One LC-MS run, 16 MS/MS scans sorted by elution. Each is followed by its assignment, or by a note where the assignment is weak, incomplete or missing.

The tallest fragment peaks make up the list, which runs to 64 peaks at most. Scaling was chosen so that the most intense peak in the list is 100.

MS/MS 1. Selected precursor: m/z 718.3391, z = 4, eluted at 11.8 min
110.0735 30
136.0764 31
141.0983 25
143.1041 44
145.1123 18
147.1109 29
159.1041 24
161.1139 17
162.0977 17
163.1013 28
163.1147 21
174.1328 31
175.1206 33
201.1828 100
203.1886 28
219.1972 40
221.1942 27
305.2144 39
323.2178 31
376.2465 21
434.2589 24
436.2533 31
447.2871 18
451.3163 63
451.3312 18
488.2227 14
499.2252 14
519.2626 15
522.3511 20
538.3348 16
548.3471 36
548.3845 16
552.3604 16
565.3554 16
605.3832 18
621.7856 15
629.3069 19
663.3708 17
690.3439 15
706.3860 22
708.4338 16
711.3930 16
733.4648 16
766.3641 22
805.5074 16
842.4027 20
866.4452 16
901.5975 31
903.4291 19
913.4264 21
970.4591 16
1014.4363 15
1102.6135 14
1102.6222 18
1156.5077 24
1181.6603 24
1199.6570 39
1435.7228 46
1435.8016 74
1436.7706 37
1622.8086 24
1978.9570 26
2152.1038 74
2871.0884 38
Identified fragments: y1 = 451.3163; y3 = 605.3832; y5 = 733.4648; y10 = 1102.6135; y11 = 1199.6570; b1 = 436.2533; b5 = 842.4027; b6 = 913.4264; b7 = 970.4591; b9 = 1156.5077; y11-H2O = 1181.6603; imm(Y) = 136.0764; whole tag = 305.2144
First choice: [iTRAQ8plex]-MYQ[Deamidated]GGAGGEVDDDAPPAGGSGAGPK[iTRAQ8plex] (very likely, 85%)
Calculated monoisotopic mass: 2869.3650 Da
Precursor mass error: -13.1 ppm
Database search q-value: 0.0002
Order taken from the database: Y2-G5, G8-E9, V10-A14, P16-S20, G21-A22, G23-P24

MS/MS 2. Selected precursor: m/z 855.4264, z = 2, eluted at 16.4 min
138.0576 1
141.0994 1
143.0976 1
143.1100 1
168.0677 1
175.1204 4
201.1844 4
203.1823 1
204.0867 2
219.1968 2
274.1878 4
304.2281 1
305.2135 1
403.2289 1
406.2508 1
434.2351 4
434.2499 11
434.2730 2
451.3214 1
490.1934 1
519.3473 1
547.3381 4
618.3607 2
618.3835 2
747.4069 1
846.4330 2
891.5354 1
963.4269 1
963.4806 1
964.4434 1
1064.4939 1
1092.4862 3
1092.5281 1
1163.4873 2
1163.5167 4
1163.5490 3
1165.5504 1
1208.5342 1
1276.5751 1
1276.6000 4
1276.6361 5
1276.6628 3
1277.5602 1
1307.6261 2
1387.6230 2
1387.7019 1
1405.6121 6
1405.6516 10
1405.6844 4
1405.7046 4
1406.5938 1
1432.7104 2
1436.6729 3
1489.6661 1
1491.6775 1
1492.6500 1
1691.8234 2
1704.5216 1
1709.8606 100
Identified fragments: y1 = 175.1204; y2 = 274.1878; y3 = 403.2289; y9 = 963.4269; y10 = 1092.4862; y11 = 1163.5167; y12 = 1276.6000; b1 = 434.2499; b2 = 547.3381; b3 = 618.3835; b4 = 747.4069; b7 = 1064.4939; b10 = 1307.6261; b11 = 1436.6729; a1 = 406.2508; a2 = 519.3473; prec-H2O²⁺ = 846.4330; prec = 1709.8606
First choice: [iTRAQ8plex]-ELAED[Dehydrated]GYSGVEVR (likely, 75%); or [iTRAQ8plex]-ELAEDGYS[Dehydrated]GVEVR (long shot, 5%)
The peaks do not settle the modification site.

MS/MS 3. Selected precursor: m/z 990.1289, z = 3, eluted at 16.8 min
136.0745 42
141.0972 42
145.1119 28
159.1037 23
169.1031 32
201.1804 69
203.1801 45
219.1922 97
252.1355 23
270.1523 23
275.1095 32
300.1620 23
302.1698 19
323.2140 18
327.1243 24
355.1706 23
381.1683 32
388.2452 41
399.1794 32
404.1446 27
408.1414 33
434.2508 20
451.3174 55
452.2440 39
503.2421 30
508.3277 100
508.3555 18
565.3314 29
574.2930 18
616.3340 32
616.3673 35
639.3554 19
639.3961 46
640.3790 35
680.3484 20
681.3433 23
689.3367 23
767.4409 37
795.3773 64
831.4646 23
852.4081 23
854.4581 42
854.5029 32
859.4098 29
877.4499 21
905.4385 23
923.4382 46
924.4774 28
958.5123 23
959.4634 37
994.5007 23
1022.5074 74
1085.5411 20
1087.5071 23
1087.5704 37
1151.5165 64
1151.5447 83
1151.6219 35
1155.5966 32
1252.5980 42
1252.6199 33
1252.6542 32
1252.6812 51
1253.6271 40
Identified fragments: y1 = 451.3174; y2 = 508.3277; y4 = 767.4409; y5 = 854.4581; y8 = 1155.5966; y9 = 1252.6542; y18²⁺ = 1087.5071; b1 = 452.2440; b2 = 565.3314; b3 = 680.3484; b4 = 795.3773; b5 = 852.4081; b6 = 923.4382; b7 = 1022.5074; b8 = 1151.5447; b6-H2O = 905.4385; b7-CH4SO = 958.5123; imm(Y) = 136.0745
First choice: [iTRAQ8plex]-M[Oxidation]LN[Deamidated]DGAVEYEDGTPATESQMGK[iTRAQ8plex] (near certain, 98%)
Calculated monoisotopic mass: 2967.3939 Da
Precursor mass error: -9.8 ppm
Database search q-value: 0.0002
Order taken from the database: Y9-T13, A15-E17, Q19-M20

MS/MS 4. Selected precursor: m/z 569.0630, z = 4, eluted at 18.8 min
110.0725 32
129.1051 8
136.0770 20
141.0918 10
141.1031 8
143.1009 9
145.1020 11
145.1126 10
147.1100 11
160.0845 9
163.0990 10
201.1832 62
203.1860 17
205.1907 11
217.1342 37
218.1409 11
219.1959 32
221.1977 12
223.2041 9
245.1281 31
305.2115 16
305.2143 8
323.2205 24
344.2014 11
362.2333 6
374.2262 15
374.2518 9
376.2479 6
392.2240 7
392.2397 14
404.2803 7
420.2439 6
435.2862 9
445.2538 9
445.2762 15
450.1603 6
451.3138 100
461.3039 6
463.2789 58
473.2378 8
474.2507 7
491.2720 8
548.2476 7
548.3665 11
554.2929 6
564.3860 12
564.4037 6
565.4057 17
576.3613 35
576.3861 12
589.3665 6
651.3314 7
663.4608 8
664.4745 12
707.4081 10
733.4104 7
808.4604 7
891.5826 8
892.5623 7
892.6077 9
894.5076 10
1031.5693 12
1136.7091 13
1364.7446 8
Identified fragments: y1 = 451.3138; y2 = 564.4037; y5 = 894.5076; y6 = 1031.5693; y9 = 1364.7446; y10²⁺ = 733.4104; b1 = 392.2397; b2 = 463.2789; b3 = 576.3613; b4 = 707.4081; b5 = 808.4604; b2-H2O = 445.2762; a2 = 435.2862; a3 = 548.3665; imm(H) = 110.0725; imm(Y) = 136.0770; whole tag = 305.2115
First choice: [iTRAQ8plex]-SALMTTAYVHDNTIK[iTRAQ8plex] (near certain, 99%)
Calculated monoisotopic mass: 2272.2347 Da
Precursor mass error: -5.2 ppm
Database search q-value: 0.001
Order taken from the database: A7-V9, D11-T13

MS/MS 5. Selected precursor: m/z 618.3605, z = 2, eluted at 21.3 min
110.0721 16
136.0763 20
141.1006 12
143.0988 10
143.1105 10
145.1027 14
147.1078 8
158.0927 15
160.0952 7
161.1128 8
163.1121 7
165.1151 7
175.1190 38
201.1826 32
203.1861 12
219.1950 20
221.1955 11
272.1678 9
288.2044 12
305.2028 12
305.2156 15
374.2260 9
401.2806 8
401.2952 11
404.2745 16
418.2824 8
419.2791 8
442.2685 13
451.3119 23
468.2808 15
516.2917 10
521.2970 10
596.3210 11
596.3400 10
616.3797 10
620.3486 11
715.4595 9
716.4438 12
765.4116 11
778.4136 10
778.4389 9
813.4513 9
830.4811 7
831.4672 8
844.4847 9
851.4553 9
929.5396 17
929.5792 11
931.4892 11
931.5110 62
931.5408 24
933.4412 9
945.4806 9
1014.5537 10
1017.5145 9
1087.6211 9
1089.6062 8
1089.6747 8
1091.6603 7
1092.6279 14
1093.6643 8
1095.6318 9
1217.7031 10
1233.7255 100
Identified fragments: y1 = 175.1190; y6 = 616.3797; y7 = 715.4595; y8 = 844.4847; b2 = 521.2970; b3 = 620.3486; b5 = 778.4136; y1-NH3 = 158.0927
First choice: [iTRAQ8plex]-SEVSALLGR (toss-up, 50%); or [iTRAQ8plex]-TVDSAAVLR (long shot, 20%)
Another sequence also explains some of the peaks.

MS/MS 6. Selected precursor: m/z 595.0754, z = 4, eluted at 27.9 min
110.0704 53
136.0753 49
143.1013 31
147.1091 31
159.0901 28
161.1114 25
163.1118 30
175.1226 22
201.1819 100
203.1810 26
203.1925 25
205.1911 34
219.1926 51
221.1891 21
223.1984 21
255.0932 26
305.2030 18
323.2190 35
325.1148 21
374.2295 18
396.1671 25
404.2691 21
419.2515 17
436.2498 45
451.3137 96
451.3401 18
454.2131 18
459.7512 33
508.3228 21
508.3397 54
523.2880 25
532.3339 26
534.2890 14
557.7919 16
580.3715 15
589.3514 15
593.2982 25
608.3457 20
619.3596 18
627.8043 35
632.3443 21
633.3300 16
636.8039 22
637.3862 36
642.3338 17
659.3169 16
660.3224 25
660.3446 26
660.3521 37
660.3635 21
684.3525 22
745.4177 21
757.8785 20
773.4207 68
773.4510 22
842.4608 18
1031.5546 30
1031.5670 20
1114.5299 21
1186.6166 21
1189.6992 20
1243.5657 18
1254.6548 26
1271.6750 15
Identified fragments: y1 = 451.3137; y2 = 508.3397; y3 = 637.3862; b1 = 436.2498; b2 = 523.2880; b3 = 660.3446; b4 = 773.4207; b9²⁺ = 557.7919; b10²⁺ = 593.2982; b13²⁺ = 757.8785; y3-H2O = 619.3596; b3-H2O = 642.3338; b5-H2O = 842.4608; b11-H2O²⁺ = 627.8043; b12-H2O²⁺ = 684.3525; a3 = 632.3443; imm(H) = 110.0704
First choice: [iTRAQ8plex]-MSHIST[Dehydrated]GGGASLELLEGK[iTRAQ8plex] (toss-up, 60%); or [iTRAQ8plex]-MSHIS[Dehydrated]TGGGASLELLEGK[iTRAQ8plex] (long shot, 25%)
The peaks do not settle the modification site.

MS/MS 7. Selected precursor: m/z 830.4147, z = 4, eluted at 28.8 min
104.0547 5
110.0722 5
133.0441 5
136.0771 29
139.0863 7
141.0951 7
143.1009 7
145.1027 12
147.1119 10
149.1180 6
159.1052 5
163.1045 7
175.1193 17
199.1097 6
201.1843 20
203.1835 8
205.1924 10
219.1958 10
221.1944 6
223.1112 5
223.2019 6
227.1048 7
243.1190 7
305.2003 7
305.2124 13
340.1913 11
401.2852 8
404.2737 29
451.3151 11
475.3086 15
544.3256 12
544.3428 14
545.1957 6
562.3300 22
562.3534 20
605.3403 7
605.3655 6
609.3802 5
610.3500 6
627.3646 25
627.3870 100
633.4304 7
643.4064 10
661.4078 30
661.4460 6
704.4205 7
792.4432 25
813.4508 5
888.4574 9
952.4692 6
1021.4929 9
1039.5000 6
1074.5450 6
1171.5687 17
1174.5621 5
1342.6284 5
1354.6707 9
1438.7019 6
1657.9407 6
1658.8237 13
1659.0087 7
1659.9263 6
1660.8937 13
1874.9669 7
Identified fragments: y1 = 175.1193; y3 = 401.2852; y5 = 627.3870; y7 = 813.4508; y9 = 1074.5450; y10 = 1171.5687; y12 = 1660.8937; y13²⁺ = 888.4574; y14 = 1874.9669; b1 = 404.2737; b3 = 562.3534; b4 = 661.4078; y5-H2O = 609.3802; y5-NH3 = 610.3500; b3-H2O = 544.3428; b4-H2O = 643.4064; b7-H2O = 1021.4929; int VN[Deamidated]GK[iTRAQ8plex] = 704.4205; imm(M) = 104.0547; imm(C(cam)) = 133.0441; imm(Y) = 136.0771; whole tag = 305.2124
First choice: [iTRAQ8plex]-VASVMC[Carbamidomethyl]SYNQVN[Deamidated]GK[iTRAQ8plex]PTC[Carbamidomethyl]ADPELLR (very likely, 90%)
Calculated monoisotopic mass: 3317.6668 Da
Precursor mass error: -11.2 ppm
Order taken from the database: A2-S3, M5-Q10, G13-K14, T16-C17, A18-D19, P20-E21

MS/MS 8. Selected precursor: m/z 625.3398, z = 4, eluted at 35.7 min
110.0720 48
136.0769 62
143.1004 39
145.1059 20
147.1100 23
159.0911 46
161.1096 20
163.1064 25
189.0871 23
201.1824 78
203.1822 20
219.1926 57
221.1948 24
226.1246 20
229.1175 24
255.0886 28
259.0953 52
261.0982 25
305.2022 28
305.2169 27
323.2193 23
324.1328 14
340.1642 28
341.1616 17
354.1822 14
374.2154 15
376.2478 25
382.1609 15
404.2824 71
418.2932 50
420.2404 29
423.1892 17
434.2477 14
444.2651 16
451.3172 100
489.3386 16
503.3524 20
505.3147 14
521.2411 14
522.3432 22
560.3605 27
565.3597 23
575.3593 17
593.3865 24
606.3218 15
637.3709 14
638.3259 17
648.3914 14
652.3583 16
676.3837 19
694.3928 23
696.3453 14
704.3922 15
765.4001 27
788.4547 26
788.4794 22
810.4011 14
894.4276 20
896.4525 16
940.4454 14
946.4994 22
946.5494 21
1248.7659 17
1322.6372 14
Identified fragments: y1 = 451.3172; y3 = 565.3597; y4 = 694.3928; b1 = 404.2824; b2 = 503.3524; b3 = 560.3605; b5 = 788.4794; y4-H2O = 676.3837
First choice: [iTRAQ8plex]-VVGIDLGTTNSAVAAMEGGK[iTRAQ8plex] (likely, 80%)

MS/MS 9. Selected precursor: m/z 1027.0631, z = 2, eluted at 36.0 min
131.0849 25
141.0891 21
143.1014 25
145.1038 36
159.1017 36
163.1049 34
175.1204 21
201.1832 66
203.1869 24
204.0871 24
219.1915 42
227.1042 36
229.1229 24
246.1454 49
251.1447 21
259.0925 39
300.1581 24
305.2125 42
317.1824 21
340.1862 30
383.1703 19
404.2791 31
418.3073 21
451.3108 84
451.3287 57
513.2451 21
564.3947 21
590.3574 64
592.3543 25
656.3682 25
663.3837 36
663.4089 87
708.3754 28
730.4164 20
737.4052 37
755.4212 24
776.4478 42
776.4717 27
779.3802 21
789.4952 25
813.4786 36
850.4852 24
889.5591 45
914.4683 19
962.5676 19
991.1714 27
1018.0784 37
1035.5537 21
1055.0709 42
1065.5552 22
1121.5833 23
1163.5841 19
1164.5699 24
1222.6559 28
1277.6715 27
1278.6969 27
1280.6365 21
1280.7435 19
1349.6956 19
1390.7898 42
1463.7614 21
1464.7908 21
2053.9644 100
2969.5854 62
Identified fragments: y1 = 451.3108; y3 = 663.4089; y4 = 776.4717; y5 = 889.5591; y11²⁺ = 813.4786; b3 = 300.1581; b8 = 914.4683; b11 = 1277.6715; b12 = 1390.7898; prec-H2O²⁺ = 1018.0784; int PEL = 340.1862; whole tag = 305.2125
First choice: LDAQPELFIHIIPDK[iTRAQ8plex] (near certain, 99%)
Calculated monoisotopic mass: 2052.1562 Da
Precursor mass error: -21.7 ppm
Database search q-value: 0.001
Order taken from the database: L1-A3, P5-F8, I9-H10, P13-D14

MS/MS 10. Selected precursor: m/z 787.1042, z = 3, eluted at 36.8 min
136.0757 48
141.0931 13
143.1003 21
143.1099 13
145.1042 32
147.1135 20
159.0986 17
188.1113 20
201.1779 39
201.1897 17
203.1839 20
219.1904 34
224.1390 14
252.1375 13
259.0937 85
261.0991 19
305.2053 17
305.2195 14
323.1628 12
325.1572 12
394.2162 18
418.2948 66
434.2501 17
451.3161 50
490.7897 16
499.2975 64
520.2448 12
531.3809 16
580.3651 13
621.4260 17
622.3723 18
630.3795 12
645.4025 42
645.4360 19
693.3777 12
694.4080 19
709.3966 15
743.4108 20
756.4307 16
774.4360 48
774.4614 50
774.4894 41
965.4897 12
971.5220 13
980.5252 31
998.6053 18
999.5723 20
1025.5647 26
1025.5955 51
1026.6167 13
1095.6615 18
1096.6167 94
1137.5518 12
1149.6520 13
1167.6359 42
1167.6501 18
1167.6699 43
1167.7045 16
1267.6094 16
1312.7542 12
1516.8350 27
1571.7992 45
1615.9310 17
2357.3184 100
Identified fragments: y1 = 451.3161; y2 = 580.3651; y3 = 743.4108; y5 = 971.5220; b5²⁺ = 630.3795; b6²⁺ = 694.4080; b7 = 1516.8350; b8 = 1615.9310; b4-NH3 = 1095.6615; imm(Y) = 136.0757
First choice: [iTRAQ8plex]-FK[iTRAQ8plex]DIFQEVYEK[iTRAQ8plex] isolated at M+1 (toss-up, 55%)

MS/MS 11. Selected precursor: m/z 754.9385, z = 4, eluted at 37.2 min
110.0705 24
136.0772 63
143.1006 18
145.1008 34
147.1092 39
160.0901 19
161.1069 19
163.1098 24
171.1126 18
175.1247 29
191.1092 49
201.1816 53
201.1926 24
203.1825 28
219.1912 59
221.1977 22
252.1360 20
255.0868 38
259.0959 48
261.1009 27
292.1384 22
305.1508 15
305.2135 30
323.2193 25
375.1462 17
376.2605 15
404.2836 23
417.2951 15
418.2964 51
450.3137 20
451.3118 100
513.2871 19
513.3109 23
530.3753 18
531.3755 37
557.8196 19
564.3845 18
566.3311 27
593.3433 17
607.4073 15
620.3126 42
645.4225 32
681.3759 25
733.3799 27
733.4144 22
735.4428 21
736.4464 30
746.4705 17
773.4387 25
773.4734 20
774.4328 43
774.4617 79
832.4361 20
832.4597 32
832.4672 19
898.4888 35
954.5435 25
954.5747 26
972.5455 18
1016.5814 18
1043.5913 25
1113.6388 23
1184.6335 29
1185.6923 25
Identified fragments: y17⁴⁺ = 593.3433; b1 = 418.2964; b2 = 531.3755; b3 = 645.4225; b4 = 774.4617; b7 = 1043.5913; b9 = 1185.6923; b6-H2O = 954.5435; a4 = 746.4705; imm(Y) = 136.0772; whole tag = 305.2135
First choice: [iTRAQ8plex]-IINEPTAAAIAYGLDK[iTRAQ8plex]K[iTRAQ8plex]ASR isolated at M+2 (likely, 65%)

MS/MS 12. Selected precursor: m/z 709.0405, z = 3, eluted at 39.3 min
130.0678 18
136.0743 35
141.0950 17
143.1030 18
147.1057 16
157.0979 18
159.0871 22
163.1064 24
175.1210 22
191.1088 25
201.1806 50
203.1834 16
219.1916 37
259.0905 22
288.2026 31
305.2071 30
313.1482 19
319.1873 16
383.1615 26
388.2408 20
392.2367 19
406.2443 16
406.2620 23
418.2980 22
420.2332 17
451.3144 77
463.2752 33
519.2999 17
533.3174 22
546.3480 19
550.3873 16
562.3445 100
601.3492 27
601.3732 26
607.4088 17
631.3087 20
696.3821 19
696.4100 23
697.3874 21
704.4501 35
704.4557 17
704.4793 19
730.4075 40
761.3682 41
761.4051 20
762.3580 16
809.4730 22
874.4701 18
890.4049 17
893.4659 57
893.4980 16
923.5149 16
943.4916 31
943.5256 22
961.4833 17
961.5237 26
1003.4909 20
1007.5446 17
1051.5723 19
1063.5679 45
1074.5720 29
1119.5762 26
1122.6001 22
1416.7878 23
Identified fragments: y1 = 175.1210; y2 = 288.2026; y5 = 601.3732; y6 = 730.4075; y7 = 893.4659; y9 = 1063.5679; b1 = 392.2367; b2 = 463.2752; b3 = 562.3445; b8 = 961.5237; b10 = 1119.5762; b8-H2O = 943.5256; int PSGA = 313.1482; imm(Y) = 136.0743
First choice: [iTRAQ8plex]-SAVPSGASTGIYEALELR (very likely, 90%)
Calculated monoisotopic mass: 2124.1370 Da
Precursor mass error: -17.5 ppm
Order taken from the database: P4-S8, A14-E16

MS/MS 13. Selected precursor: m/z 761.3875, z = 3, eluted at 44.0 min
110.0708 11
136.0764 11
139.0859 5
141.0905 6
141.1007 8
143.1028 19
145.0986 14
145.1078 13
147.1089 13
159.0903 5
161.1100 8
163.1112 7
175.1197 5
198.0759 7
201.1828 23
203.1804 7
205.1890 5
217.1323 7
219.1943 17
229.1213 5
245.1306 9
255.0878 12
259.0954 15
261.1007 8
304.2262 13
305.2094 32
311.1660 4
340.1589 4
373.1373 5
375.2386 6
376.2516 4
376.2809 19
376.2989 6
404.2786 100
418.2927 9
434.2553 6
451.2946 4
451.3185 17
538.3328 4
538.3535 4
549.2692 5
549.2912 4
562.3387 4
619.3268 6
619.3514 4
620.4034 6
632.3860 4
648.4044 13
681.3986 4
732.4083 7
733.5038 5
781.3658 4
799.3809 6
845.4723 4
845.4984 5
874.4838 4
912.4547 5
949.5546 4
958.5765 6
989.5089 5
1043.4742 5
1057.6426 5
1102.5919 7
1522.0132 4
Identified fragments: y1 = 175.1197; y3 = 375.2386; y8 = 874.4838; y9 = 989.5089; y10 = 1102.5919; b1 = 434.2553; b2 = 549.2912; b4 = 799.3809; b5 = 912.4547; b4-H2O = 781.3658; imm(H) = 110.0708; imm(Y) = 136.0764
First choice: [iTRAQ8plex]-EN[Deamidated]YSIMHLDLASLDSIR (likely, 75%)

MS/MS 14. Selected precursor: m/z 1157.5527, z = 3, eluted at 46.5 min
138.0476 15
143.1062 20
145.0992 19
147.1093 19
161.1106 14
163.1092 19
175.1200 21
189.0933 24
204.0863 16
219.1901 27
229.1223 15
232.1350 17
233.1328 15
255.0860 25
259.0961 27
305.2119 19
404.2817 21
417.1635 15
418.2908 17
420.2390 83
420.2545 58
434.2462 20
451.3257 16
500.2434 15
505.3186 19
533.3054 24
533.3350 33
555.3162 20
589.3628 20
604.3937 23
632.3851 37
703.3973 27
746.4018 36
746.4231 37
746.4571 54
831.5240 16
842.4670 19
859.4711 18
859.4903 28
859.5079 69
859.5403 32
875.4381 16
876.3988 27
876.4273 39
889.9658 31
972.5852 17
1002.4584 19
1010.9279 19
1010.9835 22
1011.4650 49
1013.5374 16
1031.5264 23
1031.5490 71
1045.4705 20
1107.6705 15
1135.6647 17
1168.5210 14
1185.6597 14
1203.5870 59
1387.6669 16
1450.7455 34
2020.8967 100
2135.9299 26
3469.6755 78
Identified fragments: y1 = 175.1200; y6 = 703.3973; y7 = 859.4903; y9 = 1031.5490; y11 = 1203.5870; y17²⁺ = 876.3988; y20 = 2020.8967; b1 = 420.2390; b3 = 632.3851; b4 = 746.4231; b5 = 859.5079; b6 = 972.5852; b7 = 1135.6647; y7-NH3 = 842.4670; y9-H2O = 1013.5374; y20-NH3²⁺ = 1002.4584; a3 = 604.3937; a5 = 831.5240; a7 = 1107.6705; prec = 3469.6755; whole tag = 305.2119
First choice: [iTRAQ8plex]-DLVNILYAENGPDFGAASDGDGDRNMILGR isolated at M+1 (toss-up, 50%); or [iTRAQ8plex]-DLVNILYAEN[Deamidated]GPDFGAASDGDGN[Deamidated]RNMILGR (long shot, 35%)
Another sequence also explains some of the peaks.

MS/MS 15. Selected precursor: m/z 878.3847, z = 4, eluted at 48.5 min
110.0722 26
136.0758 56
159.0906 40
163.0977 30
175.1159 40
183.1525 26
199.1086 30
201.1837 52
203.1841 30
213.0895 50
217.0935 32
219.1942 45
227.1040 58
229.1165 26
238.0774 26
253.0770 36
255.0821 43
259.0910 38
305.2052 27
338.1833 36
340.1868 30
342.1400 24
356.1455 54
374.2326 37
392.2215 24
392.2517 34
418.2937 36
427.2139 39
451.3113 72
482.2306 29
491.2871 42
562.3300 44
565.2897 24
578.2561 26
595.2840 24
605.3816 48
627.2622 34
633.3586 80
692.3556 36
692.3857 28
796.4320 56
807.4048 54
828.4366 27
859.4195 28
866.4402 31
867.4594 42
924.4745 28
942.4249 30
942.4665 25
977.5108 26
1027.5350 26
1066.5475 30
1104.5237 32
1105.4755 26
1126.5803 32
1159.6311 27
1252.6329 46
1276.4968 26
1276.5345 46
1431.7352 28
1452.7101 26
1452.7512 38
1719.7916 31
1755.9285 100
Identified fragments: y1 = 175.1159; y2 = 338.1833; y4 = 595.2840; y11 = 1276.5345; b1 = 491.2871; b2 = 562.3300; b3 = 633.3586; b4 = 796.4320; b5 = 867.4594; b6 = 924.4745; y4-NH3 = 578.2561; a3 = 605.3816; imm(Y) = 136.0758; imm(W) = 159.0906
First choice: [iTRAQ8plex]-WAAYAGPGGWNDPDMLEVGN[Deamidated]GGMTYQEYR (likely, 80%); or [iTRAQ8plex]-WAAYAGPGGWN[Deamidated]DPDMLEVGNGGMTYQEYR (long shot, 5%)

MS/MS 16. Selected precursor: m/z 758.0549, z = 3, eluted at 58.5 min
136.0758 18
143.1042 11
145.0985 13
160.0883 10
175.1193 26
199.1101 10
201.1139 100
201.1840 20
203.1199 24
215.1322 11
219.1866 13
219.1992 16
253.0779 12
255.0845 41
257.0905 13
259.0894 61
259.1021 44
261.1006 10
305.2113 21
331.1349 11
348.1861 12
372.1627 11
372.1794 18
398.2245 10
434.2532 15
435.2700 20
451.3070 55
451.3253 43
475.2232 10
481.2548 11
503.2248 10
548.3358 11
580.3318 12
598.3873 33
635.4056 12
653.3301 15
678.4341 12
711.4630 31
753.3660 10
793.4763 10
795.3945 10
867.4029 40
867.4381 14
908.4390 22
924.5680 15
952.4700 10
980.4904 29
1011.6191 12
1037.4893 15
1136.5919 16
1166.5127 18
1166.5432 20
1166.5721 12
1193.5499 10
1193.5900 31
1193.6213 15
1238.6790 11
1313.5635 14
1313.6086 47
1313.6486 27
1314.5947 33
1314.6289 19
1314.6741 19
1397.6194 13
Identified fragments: y1 = 175.1193; y3 = 435.2700; y10 = 1193.6213; b1 = 434.2532; b5 = 867.4029; b6 = 980.4904; b8 = 1136.5919; whole tag = 305.2113
First choice: [iTRAQ8plex]-EGNFDLVGNN[Ammonia-loss]FPVFFIR (long shot, 20%); or [iTRAQ8plex]-EGNFDLVGN[Ammonia-loss]NFPVFFIR (long shot, 20%)
The peaks do not settle the modification site.

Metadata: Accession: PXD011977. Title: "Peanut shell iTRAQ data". The sample was taken from Arachis hypogaea. Sample conditions: run type: fraction series; material: shell; extract: high-pH reversed-phase peptide fraction; itraq channels: mixed treatment conditions. Proteolysis: trypsin. The instrument in this experiment was TripleTOF 5600.